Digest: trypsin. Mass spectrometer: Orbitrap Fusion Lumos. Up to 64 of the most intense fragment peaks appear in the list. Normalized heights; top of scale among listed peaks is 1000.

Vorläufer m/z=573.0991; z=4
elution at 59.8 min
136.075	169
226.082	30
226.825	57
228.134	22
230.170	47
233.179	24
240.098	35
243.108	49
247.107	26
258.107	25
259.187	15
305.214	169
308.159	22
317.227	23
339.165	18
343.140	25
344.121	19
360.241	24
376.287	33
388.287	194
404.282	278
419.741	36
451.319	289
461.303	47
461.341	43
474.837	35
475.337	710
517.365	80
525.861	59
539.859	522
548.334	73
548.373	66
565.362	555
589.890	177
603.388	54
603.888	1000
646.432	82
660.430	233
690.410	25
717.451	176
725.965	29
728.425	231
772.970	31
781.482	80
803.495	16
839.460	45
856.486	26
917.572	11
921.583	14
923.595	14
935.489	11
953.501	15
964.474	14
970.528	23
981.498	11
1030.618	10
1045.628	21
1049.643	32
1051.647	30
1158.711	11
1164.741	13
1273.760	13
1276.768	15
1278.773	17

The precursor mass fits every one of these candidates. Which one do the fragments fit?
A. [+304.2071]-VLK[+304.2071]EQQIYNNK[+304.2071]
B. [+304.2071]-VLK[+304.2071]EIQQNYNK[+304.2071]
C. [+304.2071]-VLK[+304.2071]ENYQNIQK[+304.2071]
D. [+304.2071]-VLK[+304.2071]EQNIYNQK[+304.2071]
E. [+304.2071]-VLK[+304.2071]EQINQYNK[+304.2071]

E, peptide [+304.2071]-VLK[+304.2071]EQINQYNK[+304.2071].

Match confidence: 0.99
Explained peaks: immonium Y = 136.08, int. IN = 228.13, int. EQ-H2O = 240.10, int. NQ = 243.11, int. EQ = 258.11, intact tag = 305.21, a1 = 376.29, b1 = 404.28, y1 = 451.32, b3++ = 475.34, b2 = 517.37, b4++ = 539.86, y2-NH3 = 548.33, y2 = 565.36, b5++ = 603.89, b6++ = 660.43, int. K[+304.2071]EQ = 690.41, b7++ = 717.45, y3 = 728.43, b8-NH3++ = 772.97, b8++ = 781.48, int. LK[+304.2071]EQ = 803.50, y4-NH3 = 839.46, y4 = 856.49, y5-NH3 = 953.50, y5 = 970.53